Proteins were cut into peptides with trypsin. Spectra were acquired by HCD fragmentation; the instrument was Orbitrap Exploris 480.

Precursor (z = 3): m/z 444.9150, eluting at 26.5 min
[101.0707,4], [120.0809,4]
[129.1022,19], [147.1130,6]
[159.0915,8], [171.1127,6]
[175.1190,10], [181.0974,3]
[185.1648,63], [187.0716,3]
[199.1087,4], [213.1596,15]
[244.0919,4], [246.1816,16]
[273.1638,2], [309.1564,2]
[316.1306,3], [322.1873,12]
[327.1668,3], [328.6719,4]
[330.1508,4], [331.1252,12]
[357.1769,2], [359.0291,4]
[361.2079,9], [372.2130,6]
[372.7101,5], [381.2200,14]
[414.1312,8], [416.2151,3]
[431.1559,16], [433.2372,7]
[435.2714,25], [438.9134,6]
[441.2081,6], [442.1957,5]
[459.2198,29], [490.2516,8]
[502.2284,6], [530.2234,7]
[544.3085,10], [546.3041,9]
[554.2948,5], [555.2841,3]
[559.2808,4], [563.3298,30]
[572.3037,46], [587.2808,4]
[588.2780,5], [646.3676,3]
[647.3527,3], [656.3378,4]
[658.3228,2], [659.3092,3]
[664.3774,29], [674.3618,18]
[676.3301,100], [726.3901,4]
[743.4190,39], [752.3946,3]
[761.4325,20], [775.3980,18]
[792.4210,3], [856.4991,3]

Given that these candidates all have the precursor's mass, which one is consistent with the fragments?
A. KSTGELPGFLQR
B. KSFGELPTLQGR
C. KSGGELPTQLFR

C - KSGGELPTQLFR. A count of matched b and y ions gives 3 for A, 1 for B and 9 for C.

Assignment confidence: almost certain
What each peak is:
175.1190  y1+
322.1873  y2+
435.2714  y3+
563.3298  y4+
664.3774  y5+
761.4325  y6+
381.2200  y6++
459.2198  b5+
572.3037  b6+
546.3041  y4-NH3+
646.3676  y5-H2O+
647.3527  y5-NH3+
743.4190  y6-H2O+
372.2130  y6-H2O++
856.4991  y7-H2O+
199.1087  b2-NH3+
441.2081  b5-H2O+
442.1957  b5-NH3+
554.2948  b6-H2O+
752.3946  b8-H2O+
544.3085  a6+
438.9134  precursor-H2O+++
187.0716  internal-GE
244.0919  internal-GGE
309.1564  internal-PTQ-H2O
327.1668  internal-PTQ
331.1252  internal-SGGE
357.1769  internal-GGEL
101.0707  imm. Q
120.0809  imm. F
Apparently also in the isolation window: LVWEDVK (2+), giving y1+ 147.1130, b2+ 213.1596, y2+ 246.1816, y3+ 361.2079, y4+ 490.2516, y5+ 676.3301, y6+ 775.3980